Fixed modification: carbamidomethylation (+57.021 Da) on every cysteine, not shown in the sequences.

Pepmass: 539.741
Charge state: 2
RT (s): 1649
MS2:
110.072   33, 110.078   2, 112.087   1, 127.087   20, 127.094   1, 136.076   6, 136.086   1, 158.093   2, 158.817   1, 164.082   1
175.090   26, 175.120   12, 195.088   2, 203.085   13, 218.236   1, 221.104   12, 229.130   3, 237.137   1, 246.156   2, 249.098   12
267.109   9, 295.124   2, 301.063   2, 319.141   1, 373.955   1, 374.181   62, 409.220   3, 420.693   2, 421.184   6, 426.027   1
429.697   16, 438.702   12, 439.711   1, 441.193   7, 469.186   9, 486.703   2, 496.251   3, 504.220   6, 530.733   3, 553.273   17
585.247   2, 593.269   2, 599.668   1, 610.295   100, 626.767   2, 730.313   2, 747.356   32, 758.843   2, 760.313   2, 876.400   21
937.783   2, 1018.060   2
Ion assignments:
- 175.12: y1 +R
- 246.16: y2 +A
- 409.22: y3 +Y
- 496.25: y4 +S
- 553.27: y5 +G
- 610.30: y6 +G
- 747.36: y7 +H
- 374.18: y7++
- 876.40: y8 +E
- 438.70: y8++
- 504.22: y9++ +M
- 203.09: b2 +AM
- 469.19: b4 +EH
- 158.09: y1-NH3
- 229.13: y2-NH3
- 593.27: y6-NH3
- 429.70: y8-H2O++
- 175.09: a2
- 441.19: a4
- 530.73: precursor-H2O++
- 195.09: int(HG)
- 249.10: int(EH-H2O)
- 267.11: int(EH)
- 110.07: Imm-H
- 112.09: Imm-R-NH3
- 136.08: Imm-Y
Top candidate: AMEHGGSYAR
Conf.: 0.99
Calculated monoisotopic mass: 1077.4662 Da; Intensity explained: 85%; Source protein: Plasmalemma vesicle-associated protein (PLVAP, Q9BX97); Observed mass: 1077.467 Da; Stretches of unproven order: none

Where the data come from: Organism of origin: Homo sapiens. MS2 fragmentation method: HCD.